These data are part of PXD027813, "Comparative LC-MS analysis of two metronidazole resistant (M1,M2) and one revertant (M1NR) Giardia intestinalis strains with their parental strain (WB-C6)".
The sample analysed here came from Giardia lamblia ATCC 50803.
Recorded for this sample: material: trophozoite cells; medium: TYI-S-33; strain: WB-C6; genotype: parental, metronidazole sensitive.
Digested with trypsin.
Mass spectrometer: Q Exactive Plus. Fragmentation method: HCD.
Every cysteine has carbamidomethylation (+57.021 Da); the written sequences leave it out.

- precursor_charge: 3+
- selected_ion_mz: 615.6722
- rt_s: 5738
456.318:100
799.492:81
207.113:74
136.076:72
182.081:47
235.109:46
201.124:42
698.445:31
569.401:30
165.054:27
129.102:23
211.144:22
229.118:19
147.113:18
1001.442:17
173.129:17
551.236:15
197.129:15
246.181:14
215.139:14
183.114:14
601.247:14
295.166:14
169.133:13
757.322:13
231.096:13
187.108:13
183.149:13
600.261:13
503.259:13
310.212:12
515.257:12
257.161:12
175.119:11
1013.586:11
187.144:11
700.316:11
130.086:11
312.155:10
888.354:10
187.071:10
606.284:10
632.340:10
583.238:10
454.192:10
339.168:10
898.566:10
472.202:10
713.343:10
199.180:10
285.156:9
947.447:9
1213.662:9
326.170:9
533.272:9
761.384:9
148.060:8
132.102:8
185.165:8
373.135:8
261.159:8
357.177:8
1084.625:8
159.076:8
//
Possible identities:
1. SFIGAGVEADVTEIPLVK, probability 0.99
Chemical formula: C84H137N19O27
Protein: 60S acidic ribosomal protein P0 (GL50803_0017054, A8BNT0)
Taxon: Giardia intestinalis
Measured neutral mass: 1843.995 Da
Stretches of unproven order: S1-F2, I3-G6, P15-L16
Assignments: {"147.113": "y1 +K", "246.181": "y2 +V", "456.318": "y4 +PL", "569.401": "y5 +I", "698.445": "y6 +E", "799.492": "y7 +T", "898.566": "y8 +V", "1013.586": "y9 +D", "1084.625": "y10 +A", "1213.662": "y11 +E", "235.109": "b2 +SF", "533.272": "b6", "632.340": "b7 +V", "761.384": "b8 +E", "947.447": "b10 +AD", "129.102": "y1-H2O", "130.086": "y1-NH3", "515.257": "b6-H2O", "207.113": "a2", "159.076": "AD-CO internal", "173.129": "VT-CO internal", "183.114": "VT-H2O internal", "183.149": "IP-CO internal", "187.071": "AD internal", "201.124": "VT internal", "211.144": "IP internal", "229.118": "VE internal", "231.096": "TE internal", "261.159": "FI internal", "285.156": "GAGV internal", "310.212": "PLV internal", "357.177": "AGVE internal"}